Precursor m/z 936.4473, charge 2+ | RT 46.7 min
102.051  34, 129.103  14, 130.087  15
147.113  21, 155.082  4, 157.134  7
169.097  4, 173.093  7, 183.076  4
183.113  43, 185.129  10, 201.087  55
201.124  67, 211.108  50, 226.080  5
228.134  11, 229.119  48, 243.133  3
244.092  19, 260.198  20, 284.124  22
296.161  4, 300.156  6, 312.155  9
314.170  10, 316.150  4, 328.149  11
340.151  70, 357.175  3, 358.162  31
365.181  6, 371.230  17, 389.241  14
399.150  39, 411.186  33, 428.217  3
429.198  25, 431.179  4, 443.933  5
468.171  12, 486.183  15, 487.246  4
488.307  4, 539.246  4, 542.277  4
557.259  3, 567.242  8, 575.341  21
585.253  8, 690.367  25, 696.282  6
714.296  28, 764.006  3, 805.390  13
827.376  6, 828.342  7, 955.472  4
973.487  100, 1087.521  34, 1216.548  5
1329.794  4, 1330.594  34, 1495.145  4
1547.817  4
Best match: EVEALNENPADDSVEIK
How sure: near certain
Chemical formula: C78H126N20O33
Cleavages seen: 13 of 16
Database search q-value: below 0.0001
Measured neutral mass: 1870.880 Da
Stretches of unproven order: E1-V2, N6-E7, P9-A10
Matched peaks:
m/z 129.103: y1-H2O
m/z 130.087: y1-NH3
m/z 147.113: y1
m/z 157.134: internal-AL-CO
m/z 169.097: internal-PA
m/z 173.093: internal-EA-CO
m/z 183.076: internal-EA-H2O
m/z 185.129: internal-AL
m/z 201.087: internal-EA
m/z 201.124: a2
m/z 211.108: b2-H2O
m/z 226.080: internal-NE-H2O
m/z 228.134: internal-LN
m/z 229.119: b2
m/z 243.133: internal-EI
m/z 244.092: internal-NE
m/z 260.198: y2
m/z 284.124: internal-PAD
m/z 296.161: internal-EAL-H2O
m/z 300.156: internal-VEA
m/z 314.170: internal-EAL
m/z 316.150: internal-SVE
m/z 340.151: b3-H2O
m/z 357.175: internal-LNE
m/z 358.162: b3
m/z 371.230: y3-H2O
m/z 389.241: y3
m/z 399.150: internal-PADD
m/z 411.186: b4-H2O
m/z 428.217: internal-EALN
m/z 429.198: b4
m/z 431.179: internal-DSVE
m/z 486.183: internal-PADDS
m/z 487.246: y9++
m/z 488.307: y4
m/z 542.277: b5
m/z 575.341: y5
m/z 585.253: internal-PADDSV
m/z 690.367: y6
m/z 805.390: y7
m/z 955.472: y9-H2O
m/z 973.487: y9
m/z 1087.521: y10
m/z 1330.594: y12

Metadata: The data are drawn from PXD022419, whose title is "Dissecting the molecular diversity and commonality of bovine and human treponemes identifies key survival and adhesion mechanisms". Experimental condition: material: cell pellet. Protease for the digest: trypsin. The instrument was Q Exactive.